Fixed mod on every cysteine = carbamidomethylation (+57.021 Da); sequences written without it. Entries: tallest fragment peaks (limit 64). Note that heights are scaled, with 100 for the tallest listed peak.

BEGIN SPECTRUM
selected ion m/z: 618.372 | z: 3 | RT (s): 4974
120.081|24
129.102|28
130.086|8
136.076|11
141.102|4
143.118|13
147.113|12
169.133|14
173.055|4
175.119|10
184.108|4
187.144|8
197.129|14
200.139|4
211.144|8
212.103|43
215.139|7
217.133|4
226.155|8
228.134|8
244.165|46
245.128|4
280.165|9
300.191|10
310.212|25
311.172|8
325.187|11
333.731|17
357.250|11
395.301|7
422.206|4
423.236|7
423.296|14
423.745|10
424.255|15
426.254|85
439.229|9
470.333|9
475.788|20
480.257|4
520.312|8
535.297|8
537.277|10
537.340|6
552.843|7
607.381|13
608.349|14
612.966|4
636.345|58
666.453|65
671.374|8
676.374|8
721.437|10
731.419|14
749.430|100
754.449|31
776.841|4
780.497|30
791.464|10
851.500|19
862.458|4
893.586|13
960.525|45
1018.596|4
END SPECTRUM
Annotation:
147.11 y1
244.17 y2
357.25 y3
470.33 y4
666.45 y6
333.73 y6^2
780.50 y7
893.59 y8
552.84 y10^2
215.14 b2
423.24 b4
480.26 b5
537.28 b6
636.35 b7
749.43 b8
423.75 b9^2
960.53 b10
129.10 y1-H2O
130.09 y1-NH3
226.16 y2-H2O
197.13 b2-H2O
731.42 b8-H2O
187.14 a2
608.35 a7
721.44 a8
184.11 int PN-CO
200.14 int NI-CO
211.14 int IP
212.10 int PN
228.13 int NI
310.21 int VIP
311.17 int NPV
325.19 int IPN
423.30 int PVLL
424.26 int VIPN
439.23 int PNIN
First choice: TIAHGGVIPNINPVLLPK (50%); or TIAHGGVLPNINPVLLPK (50%)

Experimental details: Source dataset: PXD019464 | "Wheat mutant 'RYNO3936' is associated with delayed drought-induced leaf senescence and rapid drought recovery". Sample origin: Triticum aestivum. Wheat mutant RYNO3936 and its wild-type parent Tugela DN were subjected to water deficit stress and re-watering. Leaf proteomes were compared over time (day 0, 7, 14, 21) by iTRAQ LC-MS. Leaf TCA/acetone protein extraction, reduction, MMTS alkylation, trypsin digestion, C18 stage-tip cleanup, iTRAQ labelling, LC-MS/MS on Orbitrap Fusion. Sample details: material: leaf. Digestion was done with trypsin. The instrument used was Orbitrap Fusion.